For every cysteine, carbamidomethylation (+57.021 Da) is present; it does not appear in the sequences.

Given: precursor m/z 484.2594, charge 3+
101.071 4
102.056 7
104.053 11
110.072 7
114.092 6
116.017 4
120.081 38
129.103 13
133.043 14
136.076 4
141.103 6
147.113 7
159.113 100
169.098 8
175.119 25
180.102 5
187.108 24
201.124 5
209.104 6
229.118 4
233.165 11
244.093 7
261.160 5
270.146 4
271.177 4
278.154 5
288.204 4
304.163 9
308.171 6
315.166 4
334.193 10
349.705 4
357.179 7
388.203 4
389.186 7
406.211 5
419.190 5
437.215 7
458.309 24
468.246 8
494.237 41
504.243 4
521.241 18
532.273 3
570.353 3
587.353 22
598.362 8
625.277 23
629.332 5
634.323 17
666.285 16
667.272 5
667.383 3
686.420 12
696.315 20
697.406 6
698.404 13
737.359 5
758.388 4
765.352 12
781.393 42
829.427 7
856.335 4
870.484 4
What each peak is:
102.056  immonium E
110.072  immonium H
175.119  y1
209.104  b2
271.177  y2-17
288.204  y2
308.171  b3
437.215  b4
458.309  y4
494.237  b5
587.353  y5
666.285  b7
686.420  y6
737.359  a8
765.352  b8
Best hit: AHVEGDGVVEGIIR
Reliability: 99%
Other candidates: none
Modified residues: none | Chemical formula: C62H103N19O21 | Mass error: -0.8 ppm | Matched intensity: 27% | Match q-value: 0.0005 | Source protein: Structural maintenance of chromosomes flexible hinge domain-containing protein 1 (SMCHD1, A6NHR9) | Measured neutral mass: 1449.756 Da | Residues the ladder does not order: A1-H2, D6-G7, G11-I12

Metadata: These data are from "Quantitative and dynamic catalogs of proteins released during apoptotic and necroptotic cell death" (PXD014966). Organism of origin: Homo sapiens. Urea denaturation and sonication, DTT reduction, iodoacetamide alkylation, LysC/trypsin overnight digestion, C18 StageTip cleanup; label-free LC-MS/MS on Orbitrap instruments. Digestion enzyme: trypsin. Fragmentation was carried out by HCD.